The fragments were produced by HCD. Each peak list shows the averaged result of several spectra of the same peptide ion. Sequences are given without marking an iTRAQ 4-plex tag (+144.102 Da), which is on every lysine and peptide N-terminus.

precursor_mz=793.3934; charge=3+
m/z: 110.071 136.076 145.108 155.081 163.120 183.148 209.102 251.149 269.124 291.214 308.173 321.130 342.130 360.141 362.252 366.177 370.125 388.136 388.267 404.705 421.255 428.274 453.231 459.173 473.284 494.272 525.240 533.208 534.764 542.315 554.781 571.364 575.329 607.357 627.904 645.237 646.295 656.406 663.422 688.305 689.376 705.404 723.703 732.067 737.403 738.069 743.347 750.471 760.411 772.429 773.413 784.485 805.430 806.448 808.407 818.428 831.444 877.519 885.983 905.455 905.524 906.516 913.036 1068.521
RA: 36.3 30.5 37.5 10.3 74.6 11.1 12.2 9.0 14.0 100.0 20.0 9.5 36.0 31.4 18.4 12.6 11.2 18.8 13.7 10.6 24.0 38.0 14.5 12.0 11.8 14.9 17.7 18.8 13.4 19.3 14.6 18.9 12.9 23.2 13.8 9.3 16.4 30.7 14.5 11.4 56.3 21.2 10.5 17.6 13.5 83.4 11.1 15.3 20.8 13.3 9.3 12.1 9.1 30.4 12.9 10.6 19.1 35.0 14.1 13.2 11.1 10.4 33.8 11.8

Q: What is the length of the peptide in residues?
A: A total of 18 residues.

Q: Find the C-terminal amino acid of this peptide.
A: Lysine (K)

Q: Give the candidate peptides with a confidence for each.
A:
- YIPGNAANYTTYSEFNHK (secure, 99%)

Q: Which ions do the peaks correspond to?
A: 110.071 imm H, 136.076 imm Y, 145.108 whole tag, 269.124 int. PGN, 291.214 y1, 308.173 b1, 421.255 b2, 428.274 y2, 453.231 y6++, 525.240 int. PGNAAN, 534.764 y7++, 542.315 y3, 575.329 b4, 689.376 b5, 760.411 b6, 818.428 y5, 831.444 b7, 905.455 y6, 1068.521 y7